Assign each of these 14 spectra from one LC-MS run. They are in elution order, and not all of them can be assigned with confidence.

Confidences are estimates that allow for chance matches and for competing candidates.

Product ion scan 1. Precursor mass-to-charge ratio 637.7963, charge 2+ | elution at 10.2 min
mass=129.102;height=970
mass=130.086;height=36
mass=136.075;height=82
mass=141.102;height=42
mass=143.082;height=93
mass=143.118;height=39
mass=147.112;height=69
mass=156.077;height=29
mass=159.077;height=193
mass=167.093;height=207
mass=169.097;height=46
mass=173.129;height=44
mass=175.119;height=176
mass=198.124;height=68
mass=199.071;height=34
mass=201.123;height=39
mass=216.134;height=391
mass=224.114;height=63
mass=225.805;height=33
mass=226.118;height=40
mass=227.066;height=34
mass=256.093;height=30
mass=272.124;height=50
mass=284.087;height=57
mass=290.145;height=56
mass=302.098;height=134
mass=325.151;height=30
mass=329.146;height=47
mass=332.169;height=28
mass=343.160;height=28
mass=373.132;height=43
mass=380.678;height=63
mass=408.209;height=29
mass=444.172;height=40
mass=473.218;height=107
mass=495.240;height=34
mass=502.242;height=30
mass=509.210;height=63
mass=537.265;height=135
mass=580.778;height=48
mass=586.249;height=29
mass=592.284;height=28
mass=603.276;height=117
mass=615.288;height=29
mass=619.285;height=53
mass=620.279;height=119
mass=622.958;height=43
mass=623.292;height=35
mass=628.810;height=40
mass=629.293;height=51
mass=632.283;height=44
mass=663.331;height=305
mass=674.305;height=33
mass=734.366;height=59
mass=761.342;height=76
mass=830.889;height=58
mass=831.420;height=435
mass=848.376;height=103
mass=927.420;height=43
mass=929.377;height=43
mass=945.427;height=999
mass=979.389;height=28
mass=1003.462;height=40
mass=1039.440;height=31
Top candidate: AAED[Carbamidomethyl]PAPASSSSK
Assignment confidence: 0.75
Other candidates: -
Matched peaks: y1-H2O (129.10); y1-NH3 (130.09); b2 (143.08); y1 (147.11); y2-H2O (216.13); b3 (272.12); y7 2+ (332.17); PASS internal (343.16); y4 (408.21); b4 (444.17); y5 (495.24); y10 2+ (502.24); y7 (663.33); y8 (734.37); y9 (831.42); y10 (1003.46)

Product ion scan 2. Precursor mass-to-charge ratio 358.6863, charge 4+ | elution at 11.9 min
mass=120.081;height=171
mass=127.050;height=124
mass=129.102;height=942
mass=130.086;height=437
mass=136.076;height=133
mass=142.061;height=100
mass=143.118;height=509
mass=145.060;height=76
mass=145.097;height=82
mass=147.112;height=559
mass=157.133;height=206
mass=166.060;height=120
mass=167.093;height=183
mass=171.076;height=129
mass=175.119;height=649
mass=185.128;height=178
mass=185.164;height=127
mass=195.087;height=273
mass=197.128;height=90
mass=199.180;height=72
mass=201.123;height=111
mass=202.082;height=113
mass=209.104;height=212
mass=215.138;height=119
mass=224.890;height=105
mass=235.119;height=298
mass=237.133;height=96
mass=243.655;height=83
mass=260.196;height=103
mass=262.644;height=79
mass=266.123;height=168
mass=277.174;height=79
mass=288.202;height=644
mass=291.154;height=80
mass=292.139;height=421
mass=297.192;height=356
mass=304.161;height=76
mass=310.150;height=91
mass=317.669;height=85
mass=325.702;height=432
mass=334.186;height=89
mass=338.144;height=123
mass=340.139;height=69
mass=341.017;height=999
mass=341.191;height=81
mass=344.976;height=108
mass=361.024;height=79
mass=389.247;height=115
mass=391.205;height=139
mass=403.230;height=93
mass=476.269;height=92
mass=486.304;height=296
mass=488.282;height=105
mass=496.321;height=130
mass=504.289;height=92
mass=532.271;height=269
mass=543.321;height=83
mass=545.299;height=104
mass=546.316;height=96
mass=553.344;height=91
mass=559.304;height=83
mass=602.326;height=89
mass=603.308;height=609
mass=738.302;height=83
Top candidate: unknown

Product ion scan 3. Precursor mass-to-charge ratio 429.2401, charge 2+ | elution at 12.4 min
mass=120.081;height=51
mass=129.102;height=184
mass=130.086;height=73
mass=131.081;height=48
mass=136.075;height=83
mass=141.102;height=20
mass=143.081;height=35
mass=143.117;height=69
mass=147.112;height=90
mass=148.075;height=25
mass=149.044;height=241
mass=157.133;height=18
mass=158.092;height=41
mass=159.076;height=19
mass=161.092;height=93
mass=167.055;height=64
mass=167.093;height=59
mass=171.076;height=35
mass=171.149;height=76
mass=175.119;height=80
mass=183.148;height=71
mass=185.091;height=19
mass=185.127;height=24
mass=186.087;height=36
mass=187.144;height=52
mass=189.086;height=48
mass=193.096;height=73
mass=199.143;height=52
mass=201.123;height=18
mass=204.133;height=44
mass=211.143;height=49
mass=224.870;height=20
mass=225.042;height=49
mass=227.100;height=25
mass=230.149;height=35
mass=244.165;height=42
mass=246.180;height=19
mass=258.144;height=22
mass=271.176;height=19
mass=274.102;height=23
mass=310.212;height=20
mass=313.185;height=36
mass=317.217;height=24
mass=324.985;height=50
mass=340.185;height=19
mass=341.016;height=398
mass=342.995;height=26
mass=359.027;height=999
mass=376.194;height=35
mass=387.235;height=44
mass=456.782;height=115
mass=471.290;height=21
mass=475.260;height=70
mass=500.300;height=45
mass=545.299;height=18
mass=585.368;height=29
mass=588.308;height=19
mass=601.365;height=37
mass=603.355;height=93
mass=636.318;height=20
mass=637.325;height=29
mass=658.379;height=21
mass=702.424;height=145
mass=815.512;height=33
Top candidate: [Carbamidomethyl]-TNPEIVK
Assignment confidence: 0.35
Other candidates: -
Matched peaks: y1-H2O (129.10); y1-NH3 (130.09); a1 (131.08); y1 (147.11); b1 (159.08); y2 (246.18); y4-NH3 (471.29); y5 (585.37)

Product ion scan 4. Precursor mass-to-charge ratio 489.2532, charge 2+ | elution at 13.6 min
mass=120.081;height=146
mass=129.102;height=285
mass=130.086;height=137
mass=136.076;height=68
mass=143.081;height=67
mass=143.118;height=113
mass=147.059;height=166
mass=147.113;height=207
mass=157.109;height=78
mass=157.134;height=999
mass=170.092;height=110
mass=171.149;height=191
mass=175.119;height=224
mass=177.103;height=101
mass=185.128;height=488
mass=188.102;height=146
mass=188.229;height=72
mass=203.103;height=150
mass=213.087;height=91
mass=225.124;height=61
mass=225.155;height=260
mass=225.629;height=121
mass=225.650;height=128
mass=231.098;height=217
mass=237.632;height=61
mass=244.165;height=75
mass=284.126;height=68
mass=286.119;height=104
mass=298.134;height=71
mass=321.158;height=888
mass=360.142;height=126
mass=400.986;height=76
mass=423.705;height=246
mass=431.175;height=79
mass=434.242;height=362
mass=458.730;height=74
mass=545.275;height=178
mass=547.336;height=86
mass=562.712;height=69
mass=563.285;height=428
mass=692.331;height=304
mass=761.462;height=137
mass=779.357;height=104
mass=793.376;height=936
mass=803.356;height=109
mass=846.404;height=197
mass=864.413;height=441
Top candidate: LATEELC[Propionamide]K
Assignment confidence: 0.90
Other candidates: -
Elemental formula: C41H72N10O15S
Matched peaks: y1-H2O (129.10); y1-NH3 (130.09); y1 (147.11); a2 (157.13); b2 (185.13); TE-CO internal (203.10); TE-H2O internal (213.09); TE internal (231.10); y2 (321.16); TEE internal (360.14); y7-H2O 2+ (423.71); ATEE internal (431.18); y3 (434.24); y4-H2O (545.28); y4 (563.29); y5 (692.33); y6 (793.38); y7-H2O (846.40); y7 (864.41)

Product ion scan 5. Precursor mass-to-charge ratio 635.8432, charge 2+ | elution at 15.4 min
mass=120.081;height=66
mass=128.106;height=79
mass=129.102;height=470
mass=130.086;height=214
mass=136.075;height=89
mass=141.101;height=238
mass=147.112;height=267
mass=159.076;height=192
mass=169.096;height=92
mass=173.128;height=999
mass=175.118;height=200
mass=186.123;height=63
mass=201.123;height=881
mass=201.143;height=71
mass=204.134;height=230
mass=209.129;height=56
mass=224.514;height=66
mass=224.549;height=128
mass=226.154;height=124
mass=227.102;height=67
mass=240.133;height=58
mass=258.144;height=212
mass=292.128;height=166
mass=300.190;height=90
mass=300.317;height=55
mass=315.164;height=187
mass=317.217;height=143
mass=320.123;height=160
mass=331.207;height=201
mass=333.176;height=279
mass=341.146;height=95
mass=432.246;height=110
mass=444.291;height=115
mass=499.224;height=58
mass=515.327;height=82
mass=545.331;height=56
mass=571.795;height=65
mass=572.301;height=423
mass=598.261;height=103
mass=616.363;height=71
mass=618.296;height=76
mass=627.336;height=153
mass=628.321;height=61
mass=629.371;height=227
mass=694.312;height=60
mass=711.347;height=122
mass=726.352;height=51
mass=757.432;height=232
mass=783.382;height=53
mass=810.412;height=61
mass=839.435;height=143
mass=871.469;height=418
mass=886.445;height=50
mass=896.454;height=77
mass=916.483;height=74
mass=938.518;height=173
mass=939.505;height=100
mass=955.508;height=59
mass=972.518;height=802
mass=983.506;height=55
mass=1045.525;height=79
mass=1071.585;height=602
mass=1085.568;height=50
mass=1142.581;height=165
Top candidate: KPENWALVE[Carbamidomethyl]K
Assignment confidence: 0.75
Other candidates: -
Matched peaks: y1-H2O (129.10); y1-NH3 (130.09); y1 (147.11); b2-NH3 (209.13); b2 (226.15); y2-H2O (315.16); y2 (333.18); PEN internal (341.15); y3 (432.25); y4 (545.33); y9 2+ (571.80); PENWA internal (598.26); y5 (616.36); precursor-NH3 2+ (627.34); PENWAL internal (711.35); b6 (726.35); b7 (839.44); y7 (916.48); b8 (938.52); y8 (1045.53); y9 (1142.58)

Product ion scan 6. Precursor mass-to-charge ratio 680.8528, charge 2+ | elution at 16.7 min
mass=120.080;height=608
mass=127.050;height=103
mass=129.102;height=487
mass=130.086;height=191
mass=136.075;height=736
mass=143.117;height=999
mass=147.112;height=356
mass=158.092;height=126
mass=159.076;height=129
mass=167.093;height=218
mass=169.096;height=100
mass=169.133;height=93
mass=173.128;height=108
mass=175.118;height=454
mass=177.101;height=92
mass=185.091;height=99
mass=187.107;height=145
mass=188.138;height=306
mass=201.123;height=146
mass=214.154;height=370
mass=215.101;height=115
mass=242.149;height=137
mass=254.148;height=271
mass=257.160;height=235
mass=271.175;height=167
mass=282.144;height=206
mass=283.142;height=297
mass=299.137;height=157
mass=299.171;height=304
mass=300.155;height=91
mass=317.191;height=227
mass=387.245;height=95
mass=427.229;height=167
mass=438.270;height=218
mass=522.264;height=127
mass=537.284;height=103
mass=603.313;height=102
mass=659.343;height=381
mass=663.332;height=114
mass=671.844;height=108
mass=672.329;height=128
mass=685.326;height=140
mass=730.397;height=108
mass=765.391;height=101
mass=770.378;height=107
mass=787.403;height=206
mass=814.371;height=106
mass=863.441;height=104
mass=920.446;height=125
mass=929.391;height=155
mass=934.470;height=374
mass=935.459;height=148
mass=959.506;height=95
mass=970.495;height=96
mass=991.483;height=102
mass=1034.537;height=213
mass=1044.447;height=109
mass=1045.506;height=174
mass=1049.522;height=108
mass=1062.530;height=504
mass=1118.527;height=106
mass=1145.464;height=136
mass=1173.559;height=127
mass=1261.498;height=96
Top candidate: [Carbamidomethyl]-LQQFQGAVDAAR
Assignment confidence: 0.70
Other candidates: -
Matched peaks: imm F (120.08); a1 (143.12); y1-NH3 (158.09); y1 (175.12); VD-CO internal (187.11); VD internal (215.10); a2 (271.18); b2-NH3 (282.14); b2 (299.17); y3 (317.19); b3 (427.23); y7 (659.34); precursor-H2O 2+ (671.84); precursor-NH3 2+ (672.33); b5-NH3 (685.33); y8-NH3 (770.38); y8 (787.40); y9 (934.47); y10-NH3 (1045.51); y10 (1062.53); y11-NH3 (1173.56)

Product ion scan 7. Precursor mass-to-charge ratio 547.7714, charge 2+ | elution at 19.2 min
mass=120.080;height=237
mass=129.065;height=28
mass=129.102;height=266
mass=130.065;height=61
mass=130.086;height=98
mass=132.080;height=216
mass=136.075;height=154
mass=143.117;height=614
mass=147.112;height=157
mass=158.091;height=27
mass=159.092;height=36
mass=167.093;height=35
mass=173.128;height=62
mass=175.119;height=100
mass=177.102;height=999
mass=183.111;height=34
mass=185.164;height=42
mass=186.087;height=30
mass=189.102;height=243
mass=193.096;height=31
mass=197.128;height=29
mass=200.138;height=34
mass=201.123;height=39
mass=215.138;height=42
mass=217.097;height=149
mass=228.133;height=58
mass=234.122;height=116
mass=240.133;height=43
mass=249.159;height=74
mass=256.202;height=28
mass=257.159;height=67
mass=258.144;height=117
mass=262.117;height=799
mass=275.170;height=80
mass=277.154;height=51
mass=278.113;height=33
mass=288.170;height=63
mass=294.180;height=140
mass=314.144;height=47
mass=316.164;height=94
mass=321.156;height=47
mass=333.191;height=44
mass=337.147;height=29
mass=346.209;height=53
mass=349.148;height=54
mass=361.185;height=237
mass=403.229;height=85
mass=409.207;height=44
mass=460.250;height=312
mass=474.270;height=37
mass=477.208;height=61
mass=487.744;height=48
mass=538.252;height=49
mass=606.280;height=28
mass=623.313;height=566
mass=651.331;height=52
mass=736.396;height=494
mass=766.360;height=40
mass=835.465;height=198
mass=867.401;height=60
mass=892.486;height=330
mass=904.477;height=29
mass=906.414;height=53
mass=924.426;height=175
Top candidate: [Carbamidomethyl]-IGTDIEDFK
Assignment confidence: 0.70
Other candidates: -
Matched peaks: imm F (120.08); y1-H2O (129.10); y1-NH3 (130.09); a1 (143.12); y1 (147.11); a2 (200.14); b2 (228.13); y2-NH3 (277.15); y2 (294.18); y3 (409.21); y4 (538.25); y5 (651.33); y6 (766.36); y7 (867.40); y8-H2O (906.41); y8 (924.43)

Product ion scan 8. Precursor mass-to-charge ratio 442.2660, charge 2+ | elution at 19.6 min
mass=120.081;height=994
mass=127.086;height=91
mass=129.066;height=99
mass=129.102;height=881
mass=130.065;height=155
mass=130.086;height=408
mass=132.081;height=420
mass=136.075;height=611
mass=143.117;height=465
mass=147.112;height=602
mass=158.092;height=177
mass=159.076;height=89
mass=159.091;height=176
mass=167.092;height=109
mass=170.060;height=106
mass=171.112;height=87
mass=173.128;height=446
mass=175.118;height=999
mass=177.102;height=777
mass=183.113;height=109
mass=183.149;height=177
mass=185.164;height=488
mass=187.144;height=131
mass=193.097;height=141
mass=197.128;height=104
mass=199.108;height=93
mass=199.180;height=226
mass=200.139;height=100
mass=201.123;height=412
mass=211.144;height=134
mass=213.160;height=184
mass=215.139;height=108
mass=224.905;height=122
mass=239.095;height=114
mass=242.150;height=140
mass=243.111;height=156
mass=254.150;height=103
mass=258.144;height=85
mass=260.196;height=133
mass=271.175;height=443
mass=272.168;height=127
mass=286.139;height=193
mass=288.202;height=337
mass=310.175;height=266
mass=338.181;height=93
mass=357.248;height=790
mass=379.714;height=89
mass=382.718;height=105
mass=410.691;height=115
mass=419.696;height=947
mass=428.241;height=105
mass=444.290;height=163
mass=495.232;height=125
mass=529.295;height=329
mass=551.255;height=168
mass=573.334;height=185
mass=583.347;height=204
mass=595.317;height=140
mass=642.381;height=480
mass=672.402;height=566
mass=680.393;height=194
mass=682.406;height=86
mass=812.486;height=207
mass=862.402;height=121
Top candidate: AGIID[Carbamidomethyl]PLK
Assignment confidence: 0.90
Other candidates: -
Elemental formula: C40H70N10O12
Matched peaks: b2 (129.07); y1-H2O (129.10); y1-NH3 (130.09); y1 (147.11); b3 (242.15); y2 (260.20); y3 (357.25); y4 (529.30); y5 (642.38); y7 (812.49)

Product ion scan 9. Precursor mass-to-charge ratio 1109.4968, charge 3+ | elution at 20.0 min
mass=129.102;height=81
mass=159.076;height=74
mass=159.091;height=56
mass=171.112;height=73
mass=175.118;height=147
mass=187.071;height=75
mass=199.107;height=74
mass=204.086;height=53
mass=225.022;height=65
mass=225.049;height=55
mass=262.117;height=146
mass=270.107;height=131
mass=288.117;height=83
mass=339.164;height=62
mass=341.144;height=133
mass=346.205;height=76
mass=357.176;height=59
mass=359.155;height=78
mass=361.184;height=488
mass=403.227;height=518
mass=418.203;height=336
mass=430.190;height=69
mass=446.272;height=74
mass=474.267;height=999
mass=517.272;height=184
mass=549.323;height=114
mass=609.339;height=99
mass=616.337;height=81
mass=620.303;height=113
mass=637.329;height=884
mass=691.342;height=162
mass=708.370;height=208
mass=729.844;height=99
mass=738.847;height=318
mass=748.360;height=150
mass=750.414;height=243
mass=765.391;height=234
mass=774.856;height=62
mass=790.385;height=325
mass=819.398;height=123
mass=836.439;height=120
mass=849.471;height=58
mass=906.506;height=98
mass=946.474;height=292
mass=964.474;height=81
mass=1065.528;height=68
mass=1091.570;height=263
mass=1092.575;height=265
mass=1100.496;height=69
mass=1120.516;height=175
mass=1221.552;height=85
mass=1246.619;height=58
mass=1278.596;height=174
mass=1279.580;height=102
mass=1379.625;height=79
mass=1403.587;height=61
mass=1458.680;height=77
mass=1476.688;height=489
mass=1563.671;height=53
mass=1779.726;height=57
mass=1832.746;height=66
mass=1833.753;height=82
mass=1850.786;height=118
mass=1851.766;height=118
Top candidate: no reliable match

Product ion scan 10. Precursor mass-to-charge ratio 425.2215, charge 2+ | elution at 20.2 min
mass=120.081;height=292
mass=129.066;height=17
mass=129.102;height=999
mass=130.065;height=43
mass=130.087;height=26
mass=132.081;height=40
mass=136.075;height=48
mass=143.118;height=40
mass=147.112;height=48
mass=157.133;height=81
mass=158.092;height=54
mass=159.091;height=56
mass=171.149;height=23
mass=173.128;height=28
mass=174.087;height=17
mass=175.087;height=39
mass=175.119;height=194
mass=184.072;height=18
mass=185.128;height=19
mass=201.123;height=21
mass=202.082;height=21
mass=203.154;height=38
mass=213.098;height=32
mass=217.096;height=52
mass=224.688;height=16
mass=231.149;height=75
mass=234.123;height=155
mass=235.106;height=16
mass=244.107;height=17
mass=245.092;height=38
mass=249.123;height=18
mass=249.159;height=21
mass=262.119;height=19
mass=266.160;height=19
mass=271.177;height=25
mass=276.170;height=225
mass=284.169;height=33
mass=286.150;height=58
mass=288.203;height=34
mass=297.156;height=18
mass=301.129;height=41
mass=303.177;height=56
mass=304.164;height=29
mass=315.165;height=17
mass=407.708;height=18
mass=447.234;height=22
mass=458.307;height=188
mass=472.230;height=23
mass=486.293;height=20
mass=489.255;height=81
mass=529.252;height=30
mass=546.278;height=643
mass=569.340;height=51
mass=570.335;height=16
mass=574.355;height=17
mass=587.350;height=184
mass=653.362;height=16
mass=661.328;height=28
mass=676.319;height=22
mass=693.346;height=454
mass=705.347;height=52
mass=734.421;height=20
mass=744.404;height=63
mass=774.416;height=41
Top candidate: [Carbamidomethyl]-VFGWGAR
Assignment confidence: 0.85
Other candidates: -
Elemental formula: C40H56N12O9
Matched peaks: imm F (120.08); GA internal (129.07); a1 (129.10); y1-NH3 (158.09); imm W (159.09); y1 (175.12); GW internal (244.11); a2 (276.17); GWG internal (301.13); y3 (303.18); b2 (304.16); y4-NH3 (472.23); y4 (489.26); b4-H2O (529.25); y5 (546.28); y6-NH3 (676.32); y6 (693.35)

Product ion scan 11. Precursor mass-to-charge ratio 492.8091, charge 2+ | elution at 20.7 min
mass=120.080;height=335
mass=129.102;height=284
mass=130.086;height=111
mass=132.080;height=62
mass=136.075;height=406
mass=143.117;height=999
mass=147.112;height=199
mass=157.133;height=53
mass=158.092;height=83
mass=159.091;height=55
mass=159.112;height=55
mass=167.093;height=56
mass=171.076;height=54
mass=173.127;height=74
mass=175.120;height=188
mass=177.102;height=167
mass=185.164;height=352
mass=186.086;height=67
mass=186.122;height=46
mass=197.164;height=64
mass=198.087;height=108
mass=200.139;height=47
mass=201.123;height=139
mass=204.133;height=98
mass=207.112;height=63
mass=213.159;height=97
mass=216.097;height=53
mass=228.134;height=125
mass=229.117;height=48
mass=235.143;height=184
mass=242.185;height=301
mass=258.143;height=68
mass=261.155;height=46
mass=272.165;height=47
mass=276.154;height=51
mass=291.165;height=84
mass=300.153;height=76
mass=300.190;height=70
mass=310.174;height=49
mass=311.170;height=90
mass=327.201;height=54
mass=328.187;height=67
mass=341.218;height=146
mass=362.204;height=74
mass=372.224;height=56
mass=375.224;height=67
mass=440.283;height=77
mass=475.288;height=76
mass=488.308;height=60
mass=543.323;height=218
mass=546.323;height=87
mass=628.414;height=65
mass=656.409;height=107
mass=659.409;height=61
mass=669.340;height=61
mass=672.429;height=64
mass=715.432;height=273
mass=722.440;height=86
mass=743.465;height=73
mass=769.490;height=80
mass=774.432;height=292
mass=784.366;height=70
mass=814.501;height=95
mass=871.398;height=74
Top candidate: [Carbamidomethyl]-IVGAVLVEK
Assignment confidence: 0.75
Other candidates: -
Matched peaks: y1-H2O (129.10); y1-NH3 (130.09); a1 (143.12); y1 (147.11); VGA internal (228.13); a2 (242.19); y2-H2O (258.14); y2 (276.15); b3 (327.20); GAVL internal (341.22); y3 (375.22); y4 (488.31); y7 (715.43); y8 (814.50)

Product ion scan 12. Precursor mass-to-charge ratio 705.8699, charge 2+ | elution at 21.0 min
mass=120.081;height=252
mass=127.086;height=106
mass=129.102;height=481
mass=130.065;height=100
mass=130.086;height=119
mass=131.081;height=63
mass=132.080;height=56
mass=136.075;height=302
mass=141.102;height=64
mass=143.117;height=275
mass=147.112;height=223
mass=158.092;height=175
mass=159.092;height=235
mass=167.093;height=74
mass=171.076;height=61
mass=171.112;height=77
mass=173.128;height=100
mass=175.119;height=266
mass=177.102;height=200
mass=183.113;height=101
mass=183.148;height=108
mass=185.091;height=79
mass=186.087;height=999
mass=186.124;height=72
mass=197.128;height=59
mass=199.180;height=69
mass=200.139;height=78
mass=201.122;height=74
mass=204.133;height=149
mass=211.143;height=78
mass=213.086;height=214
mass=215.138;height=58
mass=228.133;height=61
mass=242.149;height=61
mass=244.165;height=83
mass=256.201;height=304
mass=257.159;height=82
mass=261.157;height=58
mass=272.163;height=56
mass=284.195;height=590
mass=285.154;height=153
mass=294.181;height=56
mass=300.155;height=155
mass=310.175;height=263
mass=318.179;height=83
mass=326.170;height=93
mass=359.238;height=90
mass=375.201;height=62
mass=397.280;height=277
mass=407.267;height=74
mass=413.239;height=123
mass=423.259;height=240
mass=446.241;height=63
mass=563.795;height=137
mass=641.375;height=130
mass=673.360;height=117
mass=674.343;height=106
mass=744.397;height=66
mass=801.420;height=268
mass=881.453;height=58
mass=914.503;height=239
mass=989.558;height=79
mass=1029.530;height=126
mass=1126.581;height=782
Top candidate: [Carbamidomethyl]-AGVPDLGAAQDLAR
Assignment confidence: 0.70
Other candidates: -
Matched peaks: a2 (158.09); y1 (175.12); b2 (186.09); LGA internal (242.15); a3 (257.16); b3 (285.15); DLA internal (300.16); PDL internal (326.17); y3 (359.24); y11 2+ (563.80); y6 (673.36); y7 (744.40); y8 (801.42); y9 (914.50); y10 (1029.53); y11 (1126.58)

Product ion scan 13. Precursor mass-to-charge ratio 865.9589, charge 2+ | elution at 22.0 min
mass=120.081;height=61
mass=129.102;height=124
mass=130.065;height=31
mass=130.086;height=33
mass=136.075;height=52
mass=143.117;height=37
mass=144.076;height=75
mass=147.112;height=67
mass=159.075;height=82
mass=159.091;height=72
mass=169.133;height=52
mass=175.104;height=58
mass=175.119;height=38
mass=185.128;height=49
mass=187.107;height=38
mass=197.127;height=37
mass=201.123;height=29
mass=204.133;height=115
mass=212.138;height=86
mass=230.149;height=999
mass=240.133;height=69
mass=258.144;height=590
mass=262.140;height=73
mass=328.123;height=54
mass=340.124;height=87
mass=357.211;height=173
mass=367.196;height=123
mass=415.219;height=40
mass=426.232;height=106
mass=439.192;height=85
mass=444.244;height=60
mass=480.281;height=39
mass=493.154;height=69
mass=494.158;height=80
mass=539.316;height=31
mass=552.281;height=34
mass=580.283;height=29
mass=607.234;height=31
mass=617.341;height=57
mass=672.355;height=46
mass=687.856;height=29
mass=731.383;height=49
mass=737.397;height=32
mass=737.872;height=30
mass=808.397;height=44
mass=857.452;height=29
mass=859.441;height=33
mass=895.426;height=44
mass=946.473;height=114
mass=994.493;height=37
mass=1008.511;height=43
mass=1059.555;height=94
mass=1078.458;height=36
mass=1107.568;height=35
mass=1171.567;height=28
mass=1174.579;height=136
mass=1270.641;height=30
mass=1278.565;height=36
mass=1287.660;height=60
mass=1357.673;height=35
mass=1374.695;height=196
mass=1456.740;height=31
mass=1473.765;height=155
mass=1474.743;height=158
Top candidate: [Carbamidomethyl]-SIVSLDLSQNHIYGK
Assignment confidence: 0.70
Other candidates: -
Matched peaks: y1-H2O (129.10); y1-NH3 (130.09); imm Y (136.08); y1 (147.11); y2-NH3 (187.11); SL internal (201.12); y2 (204.13); a2 (230.15); b2-H2O (240.13); b2 (258.14); b3 (357.21); y3 (367.20); VSLD internal (415.22); b4-H2O (426.23); b4 (444.24); y4 (480.28); b5-H2O (539.32); y5 (617.34); b6 (672.36); y12 2+ (687.86); y6 (731.38); y7 (859.44); y8 (946.47); y9 (1059.56); y10 (1174.58); y11-NH3 (1270.64); y11 (1287.66); y12-NH3 (1357.67); y12 (1374.70); y13-NH3 (1456.74); y13 (1473.77)

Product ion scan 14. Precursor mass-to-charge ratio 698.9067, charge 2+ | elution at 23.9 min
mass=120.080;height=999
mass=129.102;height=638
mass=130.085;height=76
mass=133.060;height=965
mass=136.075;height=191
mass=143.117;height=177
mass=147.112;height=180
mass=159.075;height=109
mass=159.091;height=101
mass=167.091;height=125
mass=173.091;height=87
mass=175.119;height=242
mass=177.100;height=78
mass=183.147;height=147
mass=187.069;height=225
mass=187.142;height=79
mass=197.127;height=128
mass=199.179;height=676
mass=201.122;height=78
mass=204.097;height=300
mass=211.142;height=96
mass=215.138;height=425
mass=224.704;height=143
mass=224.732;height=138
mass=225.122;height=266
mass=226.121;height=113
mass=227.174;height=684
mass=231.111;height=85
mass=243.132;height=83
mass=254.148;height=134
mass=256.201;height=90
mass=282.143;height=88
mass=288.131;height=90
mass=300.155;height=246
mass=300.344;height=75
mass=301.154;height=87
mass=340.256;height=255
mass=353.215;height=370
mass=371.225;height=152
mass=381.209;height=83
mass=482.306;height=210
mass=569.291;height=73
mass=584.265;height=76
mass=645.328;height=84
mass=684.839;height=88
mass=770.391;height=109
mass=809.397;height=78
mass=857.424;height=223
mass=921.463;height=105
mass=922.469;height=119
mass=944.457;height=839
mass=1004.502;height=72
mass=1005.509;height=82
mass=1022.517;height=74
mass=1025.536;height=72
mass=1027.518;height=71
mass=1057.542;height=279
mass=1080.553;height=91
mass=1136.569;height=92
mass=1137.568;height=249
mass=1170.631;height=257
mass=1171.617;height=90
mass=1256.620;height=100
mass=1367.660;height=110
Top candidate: LILISTNC[Carbamidomethyl]PPLR
Assignment confidence: 0.50
Other candidates: LILISSNC[Propionamide]PPLR, 0.35
Another sequence also explains some of the peaks.
Matched peaks, assuming the first: y1 (175.12); a2 (199.18); b2 (227.17); b3 (340.26); y4 (482.31); y7 (857.42); y8 (944.46); y9 (1057.54); y10 (1170.63)

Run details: The biological material was derived from Arabidopsis thaliana. Experimental condition: material: anthers; time: flower stage 12-15; extract: immunoprecipitate. The enzyme used for digestion was trypsin. Peptides were fragmented with HCD and the spectra were recorded on LTQ.